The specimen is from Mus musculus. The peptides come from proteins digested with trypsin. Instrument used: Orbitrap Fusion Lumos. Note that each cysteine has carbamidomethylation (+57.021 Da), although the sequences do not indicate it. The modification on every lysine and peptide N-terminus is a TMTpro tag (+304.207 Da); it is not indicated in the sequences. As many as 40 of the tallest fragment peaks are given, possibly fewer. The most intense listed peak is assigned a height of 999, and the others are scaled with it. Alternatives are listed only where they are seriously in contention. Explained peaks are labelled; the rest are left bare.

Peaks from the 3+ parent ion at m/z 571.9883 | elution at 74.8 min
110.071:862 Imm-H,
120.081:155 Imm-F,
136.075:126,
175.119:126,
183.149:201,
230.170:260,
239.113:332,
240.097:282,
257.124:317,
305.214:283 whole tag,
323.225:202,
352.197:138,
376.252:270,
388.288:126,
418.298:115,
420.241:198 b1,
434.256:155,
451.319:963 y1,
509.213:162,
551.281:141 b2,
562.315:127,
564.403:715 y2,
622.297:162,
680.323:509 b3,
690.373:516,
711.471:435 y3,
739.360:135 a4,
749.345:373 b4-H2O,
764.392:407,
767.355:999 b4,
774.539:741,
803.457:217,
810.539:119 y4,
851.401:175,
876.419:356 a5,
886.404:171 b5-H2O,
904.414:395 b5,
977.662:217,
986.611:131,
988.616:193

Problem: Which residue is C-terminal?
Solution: Lysine [K].

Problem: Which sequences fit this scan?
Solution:
- DMESHVFLK [very strong, 99%]

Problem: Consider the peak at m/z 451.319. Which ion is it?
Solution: The annotation at m/z 451.319 is y1, which stands for the last residue (K), charge 1+.

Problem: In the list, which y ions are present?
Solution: y1, y2, y3 and y4.

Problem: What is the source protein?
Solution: Mediator of RNA polymerase II transcription subunit 15 (Med15, Q924H2), residues 40 to 48.